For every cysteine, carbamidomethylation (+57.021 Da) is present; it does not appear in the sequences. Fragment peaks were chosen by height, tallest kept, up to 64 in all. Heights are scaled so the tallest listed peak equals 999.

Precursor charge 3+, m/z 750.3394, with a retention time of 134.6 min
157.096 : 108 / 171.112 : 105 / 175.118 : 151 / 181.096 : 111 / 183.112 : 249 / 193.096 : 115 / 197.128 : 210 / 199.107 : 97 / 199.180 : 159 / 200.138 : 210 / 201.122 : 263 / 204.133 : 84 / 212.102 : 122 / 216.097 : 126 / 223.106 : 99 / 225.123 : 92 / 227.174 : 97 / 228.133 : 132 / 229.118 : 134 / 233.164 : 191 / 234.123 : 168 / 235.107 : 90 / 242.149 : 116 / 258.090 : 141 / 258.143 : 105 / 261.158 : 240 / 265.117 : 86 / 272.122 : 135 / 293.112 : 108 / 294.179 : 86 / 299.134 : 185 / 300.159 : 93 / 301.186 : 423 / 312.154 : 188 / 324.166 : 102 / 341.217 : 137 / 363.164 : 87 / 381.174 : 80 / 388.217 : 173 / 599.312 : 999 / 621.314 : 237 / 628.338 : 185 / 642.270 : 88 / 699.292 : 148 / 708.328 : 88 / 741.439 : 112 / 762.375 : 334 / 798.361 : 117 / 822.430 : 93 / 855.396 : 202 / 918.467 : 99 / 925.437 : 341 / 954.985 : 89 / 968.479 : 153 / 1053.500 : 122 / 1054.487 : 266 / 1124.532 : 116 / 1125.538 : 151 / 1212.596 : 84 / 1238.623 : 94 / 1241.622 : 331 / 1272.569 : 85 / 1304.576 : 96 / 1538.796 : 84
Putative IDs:
  (pyro)-QISSQDGVFSYEYYPNSPGK (99%)
Modifications: cyclisation to pyroglutamate on the N-terminus
Monoisotopic mass: 2247.9960 Da
Matched intensity: 39%
Bond coverage: 13 of 19
Protein: Filamin B (FLNB, A0A671XTP3)
Location: 516-535
Protein's organism: Sparus aurata
Peak identities: 197.128 (a2), 204.133 (y2), 225.123 (b2), 272.122 (internal-DGV), 299.134 (internal-PNS), 300.159 (y6²⁺), 301.186 (y3), 312.154 (b3), 381.174 (b4-H2O), 388.217 (y4), 599.312 (y6), 642.270 (b6), 699.292 (b7), 762.375 (y7), 798.361 (b8), 925.437 (y8), 1054.487 (y9), 1304.576 (y11)

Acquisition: Sample: Sparus aurata. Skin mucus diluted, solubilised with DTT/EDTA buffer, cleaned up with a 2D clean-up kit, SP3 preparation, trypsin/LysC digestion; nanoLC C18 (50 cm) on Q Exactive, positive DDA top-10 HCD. Sample details: material: skin mucus; treatment: hypoxia. Enzyme: trypsin. Acquisition was done on Q Exactive.